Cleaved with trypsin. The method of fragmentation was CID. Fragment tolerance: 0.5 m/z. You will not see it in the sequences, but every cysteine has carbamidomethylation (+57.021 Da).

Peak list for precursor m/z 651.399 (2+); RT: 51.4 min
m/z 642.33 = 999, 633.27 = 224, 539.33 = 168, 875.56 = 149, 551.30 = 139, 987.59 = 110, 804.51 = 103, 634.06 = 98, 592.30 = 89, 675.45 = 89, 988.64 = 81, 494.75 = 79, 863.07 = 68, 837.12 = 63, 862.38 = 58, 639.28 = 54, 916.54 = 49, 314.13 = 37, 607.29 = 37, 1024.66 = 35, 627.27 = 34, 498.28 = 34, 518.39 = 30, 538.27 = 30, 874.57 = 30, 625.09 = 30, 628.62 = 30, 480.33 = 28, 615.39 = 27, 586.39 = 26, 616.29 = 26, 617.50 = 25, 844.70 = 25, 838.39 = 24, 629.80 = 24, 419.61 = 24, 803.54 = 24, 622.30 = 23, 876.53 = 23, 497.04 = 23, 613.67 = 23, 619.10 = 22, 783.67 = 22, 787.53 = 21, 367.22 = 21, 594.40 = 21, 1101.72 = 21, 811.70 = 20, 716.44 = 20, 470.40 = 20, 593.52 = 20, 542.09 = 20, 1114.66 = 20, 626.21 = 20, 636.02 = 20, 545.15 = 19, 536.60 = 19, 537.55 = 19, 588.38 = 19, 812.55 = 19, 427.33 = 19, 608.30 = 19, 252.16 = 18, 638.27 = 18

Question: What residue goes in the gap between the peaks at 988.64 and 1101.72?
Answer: Observed difference: 113.08. Matching residue: leucine or isoleucine (L/I). Residue mass: 113.08.

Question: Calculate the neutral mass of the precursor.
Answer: Taking the proton mass 1.00728 off the m/z and then multiplying by 2 gives 1300.783 Da.

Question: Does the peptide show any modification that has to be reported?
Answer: Yes. To be listed: a heavy SILAC label on K7 and a heavy SILAC label on R12.

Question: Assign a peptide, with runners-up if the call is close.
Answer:
- SLILAEK[Label:13C(6)15N(2)]PSVAR[Label:13C(6)15N(4)] - 99%

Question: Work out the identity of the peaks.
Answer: b(3) at 314.13, b(4) at 427.33, a(5) at 470.40, b(5)-H2O at 480.33, b(5) at 498.28, y(5) at 539.33, y(10)(2+) at 551.30, b(6) at 627.27, precursor-H2O(2+) at 642.33, y(6) at 675.45, y(7)-NH3 at 787.53, y(7) at 804.51, y(8) at 875.56, y(8) iso1 at 876.53, y(9) at 988.64, y(10) at 1101.72